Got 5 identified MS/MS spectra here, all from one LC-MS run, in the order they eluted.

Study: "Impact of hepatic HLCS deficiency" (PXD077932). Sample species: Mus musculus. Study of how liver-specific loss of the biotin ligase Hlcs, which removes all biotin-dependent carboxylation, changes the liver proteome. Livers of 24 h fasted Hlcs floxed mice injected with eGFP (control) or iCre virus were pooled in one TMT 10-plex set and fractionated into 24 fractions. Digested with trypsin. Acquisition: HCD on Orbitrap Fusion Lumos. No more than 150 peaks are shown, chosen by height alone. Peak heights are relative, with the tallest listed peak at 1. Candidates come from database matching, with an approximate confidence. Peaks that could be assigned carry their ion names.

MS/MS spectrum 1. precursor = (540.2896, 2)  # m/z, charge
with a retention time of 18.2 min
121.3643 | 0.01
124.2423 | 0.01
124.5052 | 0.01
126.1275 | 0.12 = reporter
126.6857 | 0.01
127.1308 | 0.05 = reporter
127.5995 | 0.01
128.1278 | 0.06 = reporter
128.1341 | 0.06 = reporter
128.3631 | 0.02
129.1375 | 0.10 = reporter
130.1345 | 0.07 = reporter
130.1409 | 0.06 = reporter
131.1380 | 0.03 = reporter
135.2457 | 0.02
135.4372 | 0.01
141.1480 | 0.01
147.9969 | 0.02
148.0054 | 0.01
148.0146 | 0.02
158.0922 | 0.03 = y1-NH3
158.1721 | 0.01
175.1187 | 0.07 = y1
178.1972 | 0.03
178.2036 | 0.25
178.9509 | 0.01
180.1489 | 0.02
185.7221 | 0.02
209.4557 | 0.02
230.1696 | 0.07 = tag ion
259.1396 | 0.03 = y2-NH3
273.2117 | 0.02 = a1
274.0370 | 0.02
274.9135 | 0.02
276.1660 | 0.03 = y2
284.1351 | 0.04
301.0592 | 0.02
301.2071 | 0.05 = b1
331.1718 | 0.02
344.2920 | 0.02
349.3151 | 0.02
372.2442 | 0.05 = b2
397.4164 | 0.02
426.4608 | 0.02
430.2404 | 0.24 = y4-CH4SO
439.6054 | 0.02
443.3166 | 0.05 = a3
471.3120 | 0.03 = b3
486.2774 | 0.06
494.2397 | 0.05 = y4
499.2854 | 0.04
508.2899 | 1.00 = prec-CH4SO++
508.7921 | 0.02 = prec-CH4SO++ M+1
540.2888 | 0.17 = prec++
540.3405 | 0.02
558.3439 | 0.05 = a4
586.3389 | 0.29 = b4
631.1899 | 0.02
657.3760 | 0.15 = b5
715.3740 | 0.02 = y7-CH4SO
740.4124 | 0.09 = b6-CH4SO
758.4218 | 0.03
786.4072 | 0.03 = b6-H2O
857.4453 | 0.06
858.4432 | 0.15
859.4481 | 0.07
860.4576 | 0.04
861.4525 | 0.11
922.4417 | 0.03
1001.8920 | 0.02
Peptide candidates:
  (tmt)-AAVDAM(ox)TR: 99%
Monoisotopic mass: 1078.5644 Da
Organism: Mus musculus

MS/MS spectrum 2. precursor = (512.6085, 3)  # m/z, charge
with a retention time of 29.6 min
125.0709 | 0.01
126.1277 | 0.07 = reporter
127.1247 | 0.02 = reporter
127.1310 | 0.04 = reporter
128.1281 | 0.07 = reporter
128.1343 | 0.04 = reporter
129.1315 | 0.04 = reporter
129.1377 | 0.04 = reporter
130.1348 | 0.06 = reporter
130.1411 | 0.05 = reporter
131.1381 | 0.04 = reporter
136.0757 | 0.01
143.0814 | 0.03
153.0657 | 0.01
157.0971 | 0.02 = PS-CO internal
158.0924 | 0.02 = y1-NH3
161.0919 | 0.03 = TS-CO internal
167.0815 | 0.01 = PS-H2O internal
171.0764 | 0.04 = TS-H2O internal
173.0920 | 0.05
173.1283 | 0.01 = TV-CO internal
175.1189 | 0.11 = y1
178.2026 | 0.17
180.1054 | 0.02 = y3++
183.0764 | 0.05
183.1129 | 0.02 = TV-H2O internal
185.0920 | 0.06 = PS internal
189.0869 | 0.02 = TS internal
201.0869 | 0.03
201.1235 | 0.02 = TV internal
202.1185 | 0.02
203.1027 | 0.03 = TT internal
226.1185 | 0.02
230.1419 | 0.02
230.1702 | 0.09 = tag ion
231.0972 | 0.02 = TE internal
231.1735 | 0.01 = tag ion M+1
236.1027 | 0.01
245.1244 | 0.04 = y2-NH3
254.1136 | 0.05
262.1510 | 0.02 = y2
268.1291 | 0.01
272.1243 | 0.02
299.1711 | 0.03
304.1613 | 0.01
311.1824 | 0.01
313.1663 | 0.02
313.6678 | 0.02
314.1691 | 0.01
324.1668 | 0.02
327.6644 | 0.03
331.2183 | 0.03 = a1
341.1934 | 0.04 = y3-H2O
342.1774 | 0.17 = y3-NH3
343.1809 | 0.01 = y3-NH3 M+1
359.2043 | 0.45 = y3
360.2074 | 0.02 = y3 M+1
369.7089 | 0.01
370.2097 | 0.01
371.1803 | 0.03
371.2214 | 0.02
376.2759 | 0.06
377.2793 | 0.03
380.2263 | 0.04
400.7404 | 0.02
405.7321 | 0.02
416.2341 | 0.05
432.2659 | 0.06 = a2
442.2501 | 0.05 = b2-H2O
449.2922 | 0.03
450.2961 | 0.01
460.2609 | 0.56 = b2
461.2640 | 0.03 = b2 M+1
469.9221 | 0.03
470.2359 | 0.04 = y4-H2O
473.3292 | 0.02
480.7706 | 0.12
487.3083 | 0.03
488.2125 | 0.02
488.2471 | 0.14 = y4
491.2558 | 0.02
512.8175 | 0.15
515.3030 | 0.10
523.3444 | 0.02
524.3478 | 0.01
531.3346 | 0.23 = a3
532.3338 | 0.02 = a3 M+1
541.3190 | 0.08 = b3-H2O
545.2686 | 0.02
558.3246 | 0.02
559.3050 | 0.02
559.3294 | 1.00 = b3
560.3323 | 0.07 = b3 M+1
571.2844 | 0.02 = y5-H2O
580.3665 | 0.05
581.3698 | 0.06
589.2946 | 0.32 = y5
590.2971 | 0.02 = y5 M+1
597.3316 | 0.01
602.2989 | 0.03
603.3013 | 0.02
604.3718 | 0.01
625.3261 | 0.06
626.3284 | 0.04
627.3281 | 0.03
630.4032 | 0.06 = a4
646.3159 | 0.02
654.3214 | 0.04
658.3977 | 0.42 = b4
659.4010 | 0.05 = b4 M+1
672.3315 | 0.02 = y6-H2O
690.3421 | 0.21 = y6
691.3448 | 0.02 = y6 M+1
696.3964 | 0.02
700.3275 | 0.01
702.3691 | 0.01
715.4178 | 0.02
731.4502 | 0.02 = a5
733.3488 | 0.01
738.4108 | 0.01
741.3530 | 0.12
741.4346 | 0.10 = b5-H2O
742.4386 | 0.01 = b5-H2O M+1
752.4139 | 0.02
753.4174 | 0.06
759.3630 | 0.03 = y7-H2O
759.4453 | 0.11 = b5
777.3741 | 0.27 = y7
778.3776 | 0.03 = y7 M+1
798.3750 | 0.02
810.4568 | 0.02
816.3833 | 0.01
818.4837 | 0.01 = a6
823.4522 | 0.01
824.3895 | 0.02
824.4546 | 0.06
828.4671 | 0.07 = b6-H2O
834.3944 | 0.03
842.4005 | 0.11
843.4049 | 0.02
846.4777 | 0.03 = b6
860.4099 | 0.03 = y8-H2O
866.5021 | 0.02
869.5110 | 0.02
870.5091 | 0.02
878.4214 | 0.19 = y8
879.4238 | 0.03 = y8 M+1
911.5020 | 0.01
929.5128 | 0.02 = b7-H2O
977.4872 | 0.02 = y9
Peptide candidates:
  (tmt)-ETVVTSTTEPSR: 99%
Monoisotopic mass: 1534.8042 Da
Organism: Mus musculus

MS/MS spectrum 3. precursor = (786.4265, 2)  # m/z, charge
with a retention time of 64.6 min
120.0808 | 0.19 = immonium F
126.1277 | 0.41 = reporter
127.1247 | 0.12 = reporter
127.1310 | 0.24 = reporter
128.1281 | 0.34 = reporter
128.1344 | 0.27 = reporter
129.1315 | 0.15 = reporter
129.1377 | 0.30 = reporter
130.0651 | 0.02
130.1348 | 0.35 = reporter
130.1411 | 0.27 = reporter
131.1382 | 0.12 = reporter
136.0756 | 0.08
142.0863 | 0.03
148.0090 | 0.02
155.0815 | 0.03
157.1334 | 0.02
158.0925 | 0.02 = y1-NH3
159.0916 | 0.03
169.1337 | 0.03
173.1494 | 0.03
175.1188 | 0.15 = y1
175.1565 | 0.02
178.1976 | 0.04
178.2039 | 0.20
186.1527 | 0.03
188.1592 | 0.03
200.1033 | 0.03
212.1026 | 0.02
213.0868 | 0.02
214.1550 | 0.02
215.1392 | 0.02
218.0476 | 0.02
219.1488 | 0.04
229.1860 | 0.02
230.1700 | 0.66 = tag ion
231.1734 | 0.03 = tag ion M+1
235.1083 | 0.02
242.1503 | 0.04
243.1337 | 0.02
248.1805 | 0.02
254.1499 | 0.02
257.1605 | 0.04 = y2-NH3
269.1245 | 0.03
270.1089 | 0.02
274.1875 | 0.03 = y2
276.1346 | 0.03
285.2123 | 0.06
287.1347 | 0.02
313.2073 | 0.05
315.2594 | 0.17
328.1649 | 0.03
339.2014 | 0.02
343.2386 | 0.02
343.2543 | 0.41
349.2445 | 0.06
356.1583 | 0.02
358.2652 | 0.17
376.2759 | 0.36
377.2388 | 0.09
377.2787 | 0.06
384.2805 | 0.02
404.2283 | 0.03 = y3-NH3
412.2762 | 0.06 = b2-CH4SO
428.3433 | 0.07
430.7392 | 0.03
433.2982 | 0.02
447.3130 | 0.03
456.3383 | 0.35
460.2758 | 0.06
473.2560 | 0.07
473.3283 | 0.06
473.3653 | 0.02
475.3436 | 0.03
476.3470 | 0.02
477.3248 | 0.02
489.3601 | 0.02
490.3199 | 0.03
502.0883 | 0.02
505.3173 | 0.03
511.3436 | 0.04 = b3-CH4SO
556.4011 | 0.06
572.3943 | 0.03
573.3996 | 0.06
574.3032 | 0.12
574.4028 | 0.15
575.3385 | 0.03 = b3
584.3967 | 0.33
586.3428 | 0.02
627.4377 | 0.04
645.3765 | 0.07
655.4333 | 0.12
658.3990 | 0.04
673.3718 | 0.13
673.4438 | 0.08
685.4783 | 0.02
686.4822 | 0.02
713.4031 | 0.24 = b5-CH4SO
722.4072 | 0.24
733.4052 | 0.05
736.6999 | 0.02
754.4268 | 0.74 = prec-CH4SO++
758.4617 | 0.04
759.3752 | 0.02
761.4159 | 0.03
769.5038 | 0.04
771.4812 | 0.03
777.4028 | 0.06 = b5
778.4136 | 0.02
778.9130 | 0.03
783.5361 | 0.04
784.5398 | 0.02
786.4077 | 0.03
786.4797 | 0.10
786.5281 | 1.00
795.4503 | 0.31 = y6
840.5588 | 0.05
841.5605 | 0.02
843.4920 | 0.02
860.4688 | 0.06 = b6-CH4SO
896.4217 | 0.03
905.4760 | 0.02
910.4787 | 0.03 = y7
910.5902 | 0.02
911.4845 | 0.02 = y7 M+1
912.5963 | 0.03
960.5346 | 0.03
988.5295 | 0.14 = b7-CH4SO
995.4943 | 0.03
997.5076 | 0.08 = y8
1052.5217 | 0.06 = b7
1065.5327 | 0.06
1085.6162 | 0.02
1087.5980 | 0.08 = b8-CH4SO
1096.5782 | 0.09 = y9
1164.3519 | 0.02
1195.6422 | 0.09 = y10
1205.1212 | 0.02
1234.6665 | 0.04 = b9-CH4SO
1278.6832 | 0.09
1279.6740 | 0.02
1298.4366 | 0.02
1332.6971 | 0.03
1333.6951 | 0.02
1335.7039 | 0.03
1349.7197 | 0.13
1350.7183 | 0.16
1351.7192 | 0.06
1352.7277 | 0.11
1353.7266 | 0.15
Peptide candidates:
  (tmt)-M(ox)VVSDFQVFVR: 90%
Monoisotopic mass: 1570.8380 Da
Organism: Mus musculus

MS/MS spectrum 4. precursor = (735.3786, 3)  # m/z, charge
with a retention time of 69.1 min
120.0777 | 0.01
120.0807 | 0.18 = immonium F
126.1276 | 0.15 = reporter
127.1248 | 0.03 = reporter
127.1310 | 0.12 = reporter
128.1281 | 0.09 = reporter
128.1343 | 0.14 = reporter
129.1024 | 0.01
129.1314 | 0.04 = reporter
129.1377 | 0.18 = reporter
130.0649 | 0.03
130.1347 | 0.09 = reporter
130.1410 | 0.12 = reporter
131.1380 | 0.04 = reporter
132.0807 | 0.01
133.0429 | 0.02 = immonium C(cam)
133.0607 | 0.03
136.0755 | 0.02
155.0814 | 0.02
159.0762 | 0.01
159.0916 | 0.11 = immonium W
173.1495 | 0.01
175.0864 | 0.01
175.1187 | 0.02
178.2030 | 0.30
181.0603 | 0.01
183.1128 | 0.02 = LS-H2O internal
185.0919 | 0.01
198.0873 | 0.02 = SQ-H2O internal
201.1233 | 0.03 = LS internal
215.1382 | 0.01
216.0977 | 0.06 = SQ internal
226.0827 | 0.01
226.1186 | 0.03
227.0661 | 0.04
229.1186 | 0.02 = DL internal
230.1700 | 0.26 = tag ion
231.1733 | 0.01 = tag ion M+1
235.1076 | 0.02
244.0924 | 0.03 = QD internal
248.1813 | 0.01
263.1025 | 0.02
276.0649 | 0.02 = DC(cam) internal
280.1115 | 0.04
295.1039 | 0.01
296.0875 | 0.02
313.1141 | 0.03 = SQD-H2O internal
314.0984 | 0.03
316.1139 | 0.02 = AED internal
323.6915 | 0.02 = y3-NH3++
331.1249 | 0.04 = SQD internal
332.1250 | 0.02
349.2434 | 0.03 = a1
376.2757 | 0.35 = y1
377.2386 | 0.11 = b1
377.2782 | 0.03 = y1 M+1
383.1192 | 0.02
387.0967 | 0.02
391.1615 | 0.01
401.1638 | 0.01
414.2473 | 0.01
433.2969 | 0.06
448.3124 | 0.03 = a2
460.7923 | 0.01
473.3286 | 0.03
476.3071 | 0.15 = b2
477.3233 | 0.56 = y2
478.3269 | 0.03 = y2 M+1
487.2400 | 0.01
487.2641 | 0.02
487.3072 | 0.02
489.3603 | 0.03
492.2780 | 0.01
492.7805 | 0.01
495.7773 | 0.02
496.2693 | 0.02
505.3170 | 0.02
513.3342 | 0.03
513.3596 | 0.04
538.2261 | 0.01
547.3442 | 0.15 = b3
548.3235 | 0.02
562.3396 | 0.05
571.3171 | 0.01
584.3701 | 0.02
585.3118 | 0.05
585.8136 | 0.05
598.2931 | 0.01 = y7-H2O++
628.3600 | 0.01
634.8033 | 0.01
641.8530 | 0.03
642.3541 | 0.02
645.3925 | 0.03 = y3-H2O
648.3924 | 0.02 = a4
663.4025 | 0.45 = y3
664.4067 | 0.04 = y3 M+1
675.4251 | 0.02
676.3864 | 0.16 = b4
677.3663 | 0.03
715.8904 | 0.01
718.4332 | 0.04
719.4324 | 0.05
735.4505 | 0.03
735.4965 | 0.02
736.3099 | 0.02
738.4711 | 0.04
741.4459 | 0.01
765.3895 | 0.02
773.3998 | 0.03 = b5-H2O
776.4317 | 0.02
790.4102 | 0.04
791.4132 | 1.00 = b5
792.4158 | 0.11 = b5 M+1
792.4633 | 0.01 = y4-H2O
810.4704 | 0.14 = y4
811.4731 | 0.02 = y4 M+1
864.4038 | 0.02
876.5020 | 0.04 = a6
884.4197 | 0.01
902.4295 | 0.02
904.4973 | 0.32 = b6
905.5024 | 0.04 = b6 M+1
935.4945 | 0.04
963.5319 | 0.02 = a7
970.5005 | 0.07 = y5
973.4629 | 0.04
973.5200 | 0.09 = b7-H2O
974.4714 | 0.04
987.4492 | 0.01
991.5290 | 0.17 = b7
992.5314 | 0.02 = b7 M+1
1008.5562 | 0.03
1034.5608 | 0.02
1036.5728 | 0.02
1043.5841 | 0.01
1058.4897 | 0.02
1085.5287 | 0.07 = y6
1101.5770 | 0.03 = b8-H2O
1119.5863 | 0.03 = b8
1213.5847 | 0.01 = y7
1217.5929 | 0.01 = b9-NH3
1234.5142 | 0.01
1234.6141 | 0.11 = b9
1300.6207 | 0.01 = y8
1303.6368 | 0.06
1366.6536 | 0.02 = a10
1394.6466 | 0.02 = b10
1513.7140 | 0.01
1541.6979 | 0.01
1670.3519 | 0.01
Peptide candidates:
  (tmt)-FVAEDLSQDC(cam)FWTK(tmt): 99%
Monoisotopic mass: 2203.1025 Da
Organism: Mus musculus

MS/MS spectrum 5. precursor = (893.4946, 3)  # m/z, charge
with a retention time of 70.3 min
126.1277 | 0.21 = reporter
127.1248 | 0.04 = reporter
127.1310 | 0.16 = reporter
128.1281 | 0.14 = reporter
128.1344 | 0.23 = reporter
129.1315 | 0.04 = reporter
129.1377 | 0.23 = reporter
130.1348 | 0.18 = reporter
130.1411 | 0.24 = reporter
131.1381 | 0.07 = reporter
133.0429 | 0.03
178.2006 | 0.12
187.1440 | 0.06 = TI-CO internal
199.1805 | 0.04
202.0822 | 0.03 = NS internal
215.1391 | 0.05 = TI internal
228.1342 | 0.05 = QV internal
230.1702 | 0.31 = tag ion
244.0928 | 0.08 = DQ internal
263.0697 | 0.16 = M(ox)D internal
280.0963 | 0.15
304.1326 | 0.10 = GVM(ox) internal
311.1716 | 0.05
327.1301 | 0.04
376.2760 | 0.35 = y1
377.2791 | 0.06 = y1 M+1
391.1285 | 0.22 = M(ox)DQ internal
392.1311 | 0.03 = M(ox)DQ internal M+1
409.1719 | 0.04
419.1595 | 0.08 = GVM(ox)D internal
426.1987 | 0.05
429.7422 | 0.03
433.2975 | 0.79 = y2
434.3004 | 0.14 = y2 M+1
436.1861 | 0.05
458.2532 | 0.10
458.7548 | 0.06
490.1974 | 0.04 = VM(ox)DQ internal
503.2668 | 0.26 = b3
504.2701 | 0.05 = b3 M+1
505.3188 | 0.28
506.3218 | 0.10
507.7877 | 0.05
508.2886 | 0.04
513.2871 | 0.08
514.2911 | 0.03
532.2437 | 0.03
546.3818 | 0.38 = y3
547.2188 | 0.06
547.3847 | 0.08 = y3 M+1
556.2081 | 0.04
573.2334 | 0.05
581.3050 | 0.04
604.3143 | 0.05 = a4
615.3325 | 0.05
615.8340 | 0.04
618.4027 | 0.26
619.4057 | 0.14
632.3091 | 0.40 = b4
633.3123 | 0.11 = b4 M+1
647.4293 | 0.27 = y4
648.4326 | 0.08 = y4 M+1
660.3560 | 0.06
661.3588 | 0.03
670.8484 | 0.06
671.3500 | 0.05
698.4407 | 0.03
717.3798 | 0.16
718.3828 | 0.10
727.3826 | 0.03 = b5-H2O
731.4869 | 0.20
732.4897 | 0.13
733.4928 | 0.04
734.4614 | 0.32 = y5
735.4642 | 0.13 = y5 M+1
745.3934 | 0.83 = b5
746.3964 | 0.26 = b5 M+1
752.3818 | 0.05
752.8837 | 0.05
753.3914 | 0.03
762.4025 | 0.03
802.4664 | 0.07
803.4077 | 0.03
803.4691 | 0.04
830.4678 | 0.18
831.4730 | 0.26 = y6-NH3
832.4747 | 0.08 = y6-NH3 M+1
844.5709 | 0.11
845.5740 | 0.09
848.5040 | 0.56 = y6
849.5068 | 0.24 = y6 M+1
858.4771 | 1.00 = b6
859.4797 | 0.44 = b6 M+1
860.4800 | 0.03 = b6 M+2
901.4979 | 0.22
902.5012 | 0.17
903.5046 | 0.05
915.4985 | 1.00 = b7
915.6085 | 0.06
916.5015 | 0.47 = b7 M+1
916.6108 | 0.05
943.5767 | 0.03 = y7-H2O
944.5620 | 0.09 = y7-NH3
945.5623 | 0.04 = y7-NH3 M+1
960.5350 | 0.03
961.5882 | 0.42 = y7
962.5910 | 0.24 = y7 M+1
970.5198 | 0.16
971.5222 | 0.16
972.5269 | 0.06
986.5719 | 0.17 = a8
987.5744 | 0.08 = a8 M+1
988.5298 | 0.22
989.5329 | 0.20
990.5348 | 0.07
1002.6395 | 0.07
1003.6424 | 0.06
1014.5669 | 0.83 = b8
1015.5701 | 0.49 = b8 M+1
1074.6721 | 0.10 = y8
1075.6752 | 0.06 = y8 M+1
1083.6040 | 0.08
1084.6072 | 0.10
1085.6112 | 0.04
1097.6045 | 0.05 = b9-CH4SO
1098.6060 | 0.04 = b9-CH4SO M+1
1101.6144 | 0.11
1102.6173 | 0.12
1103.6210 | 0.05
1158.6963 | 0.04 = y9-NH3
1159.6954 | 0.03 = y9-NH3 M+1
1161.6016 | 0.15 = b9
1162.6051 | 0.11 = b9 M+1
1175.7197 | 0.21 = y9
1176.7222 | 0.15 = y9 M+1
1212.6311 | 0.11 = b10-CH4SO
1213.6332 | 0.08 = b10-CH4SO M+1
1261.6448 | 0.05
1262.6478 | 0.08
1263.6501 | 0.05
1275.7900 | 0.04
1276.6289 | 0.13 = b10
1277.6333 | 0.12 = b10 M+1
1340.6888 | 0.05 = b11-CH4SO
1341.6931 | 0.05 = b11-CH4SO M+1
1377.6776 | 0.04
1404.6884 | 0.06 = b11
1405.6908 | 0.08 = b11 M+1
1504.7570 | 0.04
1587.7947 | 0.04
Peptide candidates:
  (tmt)-GTDELLGVM(ox)DQVTIINSTLGK(tmt): 99%
Monoisotopic mass: 2677.4614 Da
Organism: Mus musculus